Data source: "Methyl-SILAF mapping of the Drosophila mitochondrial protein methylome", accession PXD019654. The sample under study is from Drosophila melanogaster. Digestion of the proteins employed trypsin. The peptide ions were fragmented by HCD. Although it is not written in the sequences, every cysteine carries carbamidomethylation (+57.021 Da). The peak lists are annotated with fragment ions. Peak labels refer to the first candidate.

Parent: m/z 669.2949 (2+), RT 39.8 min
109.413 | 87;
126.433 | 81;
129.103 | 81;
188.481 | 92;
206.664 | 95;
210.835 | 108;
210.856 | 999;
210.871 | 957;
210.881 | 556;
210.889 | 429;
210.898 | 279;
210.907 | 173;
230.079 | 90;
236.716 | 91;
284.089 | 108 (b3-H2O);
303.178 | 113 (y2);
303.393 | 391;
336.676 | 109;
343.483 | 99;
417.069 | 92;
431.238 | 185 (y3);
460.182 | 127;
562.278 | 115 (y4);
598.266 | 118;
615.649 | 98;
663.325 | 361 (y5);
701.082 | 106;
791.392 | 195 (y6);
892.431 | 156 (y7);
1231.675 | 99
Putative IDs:
1. EDGGSTQTMQQR - confident, 99%
Chemical formula: C50H84N18O23S
Calculated mass: 1336.5677 Da
Share of listed intensity explained: 19%
Backbone bonds with an ion: 6 of 11
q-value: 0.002
Measured neutral mass: 1336.575 Da